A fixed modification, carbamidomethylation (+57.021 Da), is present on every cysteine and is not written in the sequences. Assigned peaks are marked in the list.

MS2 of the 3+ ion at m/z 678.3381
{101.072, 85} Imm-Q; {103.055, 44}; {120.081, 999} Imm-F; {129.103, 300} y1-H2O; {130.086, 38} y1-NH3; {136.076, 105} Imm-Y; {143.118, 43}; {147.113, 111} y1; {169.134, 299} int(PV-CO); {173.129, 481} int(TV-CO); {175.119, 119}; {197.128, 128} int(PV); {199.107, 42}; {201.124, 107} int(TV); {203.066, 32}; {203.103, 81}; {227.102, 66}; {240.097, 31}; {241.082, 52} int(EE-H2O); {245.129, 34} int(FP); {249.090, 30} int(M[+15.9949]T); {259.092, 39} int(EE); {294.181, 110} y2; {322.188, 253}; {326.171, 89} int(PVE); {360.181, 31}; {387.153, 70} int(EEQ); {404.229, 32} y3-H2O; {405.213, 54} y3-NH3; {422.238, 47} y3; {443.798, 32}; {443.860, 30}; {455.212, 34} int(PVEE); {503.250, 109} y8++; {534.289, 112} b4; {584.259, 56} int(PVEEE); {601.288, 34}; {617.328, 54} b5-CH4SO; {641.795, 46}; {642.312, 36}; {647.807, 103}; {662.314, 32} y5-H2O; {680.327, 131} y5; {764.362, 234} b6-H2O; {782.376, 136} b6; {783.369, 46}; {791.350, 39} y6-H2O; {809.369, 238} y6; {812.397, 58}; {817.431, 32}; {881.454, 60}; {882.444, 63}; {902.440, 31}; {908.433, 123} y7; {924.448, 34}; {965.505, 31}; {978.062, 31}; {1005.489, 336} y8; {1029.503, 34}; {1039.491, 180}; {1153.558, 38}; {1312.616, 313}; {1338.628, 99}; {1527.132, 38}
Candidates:
  KYELM[+15.9949]TVFPVEEEQFK (secure)
Modified residues: oxidation on M5 | Elemental formula: C94H141N19O29S | Mass error: +3.0 ppm | Explained intensity: 70% | Cleavages seen: 9 of 15 | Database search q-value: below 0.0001 | Source protein: Small ribosomal subunit protein bS6 (rpsF, A0A0B7GR23) | Location: 3-18 | Measured neutral mass: 2031.992 Da | Order not fixed by the main ion series: K1-L4, M5-T6, V7-F8

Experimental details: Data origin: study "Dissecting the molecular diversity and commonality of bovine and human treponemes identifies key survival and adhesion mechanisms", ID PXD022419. Conditions of this sample: material: cell pellet. Cleaved with trypsin. These spectra were measured on Q Exactive.